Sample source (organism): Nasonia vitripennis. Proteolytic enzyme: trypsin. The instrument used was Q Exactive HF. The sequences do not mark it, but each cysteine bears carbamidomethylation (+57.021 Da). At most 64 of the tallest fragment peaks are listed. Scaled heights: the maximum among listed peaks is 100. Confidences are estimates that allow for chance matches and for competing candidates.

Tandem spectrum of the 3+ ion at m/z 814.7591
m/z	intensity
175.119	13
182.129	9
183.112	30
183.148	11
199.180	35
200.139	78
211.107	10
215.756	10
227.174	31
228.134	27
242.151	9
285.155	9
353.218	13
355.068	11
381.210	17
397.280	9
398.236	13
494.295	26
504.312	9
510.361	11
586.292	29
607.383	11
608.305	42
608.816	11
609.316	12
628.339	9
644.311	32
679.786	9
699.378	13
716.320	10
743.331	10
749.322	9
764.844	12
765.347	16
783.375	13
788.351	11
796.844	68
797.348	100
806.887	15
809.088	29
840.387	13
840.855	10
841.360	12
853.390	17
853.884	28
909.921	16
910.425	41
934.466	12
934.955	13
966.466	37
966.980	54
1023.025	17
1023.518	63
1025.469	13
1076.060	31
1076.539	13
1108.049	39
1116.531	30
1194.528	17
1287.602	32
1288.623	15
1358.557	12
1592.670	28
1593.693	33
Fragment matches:
- y1, 175.119
- a2, 200.139
- b2-NH3, 211.107
- b2, 228.134
- b3, 285.155
- b4-NH3, 381.210
- internal-GLIL, 397.280
- b4, 398.236
- b5-NH3, 494.295
- b6-NH3, 607.383
- y13²⁺, 679.786
- y15-CH4SO²⁺, 764.844
- y7-H2O, 765.347
- y7, 783.375
- y15²⁺, 796.844
- y15²⁺+i, 797.348
- parent-NH3³⁺, 809.088
- y8, 840.387
- y16²⁺, 853.390
- y16²⁺+i, 853.884
- y17²⁺, 909.921
- b18-H2O²⁺, 934.466
- y18²⁺, 966.466
- y19²⁺, 1023.025
- y10, 1025.469
- y21-CH4SO²⁺, 1076.060
- y21²⁺, 1108.049
- y13, 1358.557
- y15, 1592.670
Plausible peptides:
1. QVGLILLLPHGM(+15.99)EGQGPEHSSAR (prob. 99%)
PTMs: oxidation on M12
Formula: C105H172N32O33S
Calculated monoisotopic mass: 2441.2485 Da
Matched intensity: 50%
Backbone bonds with an ion: 12 of 22
Precursor neutral mass: 2441.255 Da